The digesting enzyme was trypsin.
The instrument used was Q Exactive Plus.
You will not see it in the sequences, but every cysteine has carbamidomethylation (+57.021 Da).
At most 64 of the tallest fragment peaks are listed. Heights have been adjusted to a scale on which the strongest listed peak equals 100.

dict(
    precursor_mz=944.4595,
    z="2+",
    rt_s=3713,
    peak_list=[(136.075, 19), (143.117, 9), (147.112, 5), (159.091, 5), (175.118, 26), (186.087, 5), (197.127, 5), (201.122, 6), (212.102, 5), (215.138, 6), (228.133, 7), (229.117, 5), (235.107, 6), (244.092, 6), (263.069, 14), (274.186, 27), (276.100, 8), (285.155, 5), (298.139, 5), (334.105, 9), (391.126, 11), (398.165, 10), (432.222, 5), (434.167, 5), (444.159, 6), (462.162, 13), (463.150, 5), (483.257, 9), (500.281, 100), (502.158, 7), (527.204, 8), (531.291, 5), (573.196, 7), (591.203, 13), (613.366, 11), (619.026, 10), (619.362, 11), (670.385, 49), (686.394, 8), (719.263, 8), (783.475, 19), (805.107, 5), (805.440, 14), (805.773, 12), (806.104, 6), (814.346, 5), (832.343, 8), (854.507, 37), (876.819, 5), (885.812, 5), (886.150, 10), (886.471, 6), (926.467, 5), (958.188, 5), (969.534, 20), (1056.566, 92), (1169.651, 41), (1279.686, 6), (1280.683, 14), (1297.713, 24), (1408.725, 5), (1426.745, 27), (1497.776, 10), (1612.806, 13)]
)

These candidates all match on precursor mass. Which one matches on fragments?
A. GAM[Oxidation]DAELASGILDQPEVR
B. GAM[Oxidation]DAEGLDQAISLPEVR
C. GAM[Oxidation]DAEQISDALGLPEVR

Option C.

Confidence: firm
Labelled peaks: 175.118 y1; 201.122 internal-IS; 212.102 b3-CH4SO; 229.117 internal-EV; 263.069 internal-M[Oxidation]D; 274.186 y2; 276.100 b3; 334.105 internal-AM[Oxidation]D; 391.126 b4; 398.165 b5-CH4SO; 434.167 a5; 444.159 b5-H2O; 462.162 b5; 463.150 internal-M[Oxidation]DAE; 483.257 y4-NH3; 500.281 y4; 527.204 b6-CH4SO; 573.196 b6-H2O; 591.203 b6; 613.366 y5; 670.385 y6; 719.263 b7; 783.475 y7; 814.346 b8-H2O; 832.343 b8; 854.507 y8; 969.534 y9; 1056.566 y10; 1169.651 y11; 1279.686 y12-H2O; 1280.683 y12-NH3; 1297.713 y12; 1408.725 y13-H2O; 1426.745 y13; 1497.776 y14; 1612.806 y15